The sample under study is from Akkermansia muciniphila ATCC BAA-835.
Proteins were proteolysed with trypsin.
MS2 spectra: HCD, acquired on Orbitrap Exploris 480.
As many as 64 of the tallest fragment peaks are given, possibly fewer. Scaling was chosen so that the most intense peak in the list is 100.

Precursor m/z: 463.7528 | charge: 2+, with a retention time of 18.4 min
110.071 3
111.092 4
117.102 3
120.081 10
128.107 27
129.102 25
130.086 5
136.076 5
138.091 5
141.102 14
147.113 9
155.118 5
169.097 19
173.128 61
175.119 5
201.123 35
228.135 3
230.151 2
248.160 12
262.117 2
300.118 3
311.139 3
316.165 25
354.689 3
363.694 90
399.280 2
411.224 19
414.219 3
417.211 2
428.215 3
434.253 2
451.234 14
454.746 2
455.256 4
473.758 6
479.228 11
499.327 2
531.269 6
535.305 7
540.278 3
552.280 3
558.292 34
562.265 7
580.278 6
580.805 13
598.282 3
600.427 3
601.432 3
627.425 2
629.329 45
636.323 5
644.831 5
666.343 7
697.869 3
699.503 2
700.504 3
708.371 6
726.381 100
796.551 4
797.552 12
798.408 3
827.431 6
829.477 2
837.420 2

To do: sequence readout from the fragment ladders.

The precursor has m/z 463.7528 and charge 2+, which gives a neutral mass of 925.491 Da.

y-ion ladder, read starting at the C-terminus, from H2O plus a proton (19.018):
y1 147.113: +128.095 = K
y2 248.160: +101.047 = T
y3 411.224: +163.064 = Y
y4 558.292: +147.068 = F
y5 629.329: +71.037 = A
y6 726.381: +97.052 = P
y7 827.431: +101.050 = T
From the final y ion to the full peptide (MH+): 99.07 = V

The peptide that matches is VTPAFYTK, with a calculated mass of 925.491 Da.

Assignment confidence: very high, 99%
Peak assignments: 120.081 = immonium F, 129.102 = y1-H2O, 130.086 = y1-NH3, 136.076 = immonium Y, 141.102 = PA-CO internal, 147.113 = y1, 169.097 = PA internal, 173.128 = a2, 201.123 = b2, 230.151 = y2-H2O, 248.160 = y2, 311.139 = FY internal, 316.165 = PAF internal, 354.689 = y6-H2O²⁺, 363.694 = y6²⁺, 411.224 = y3, 414.219 = y7²⁺, 417.211 = TPAF internal, 454.746 = parent-H2O²⁺, 479.228 = PAFY internal, 540.278 = y4-H2O, 558.292 = y4, 580.278 = PAFYT internal, 629.329 = y5, 708.371 = y6-H2O, 726.381 = y6, 827.431 = y7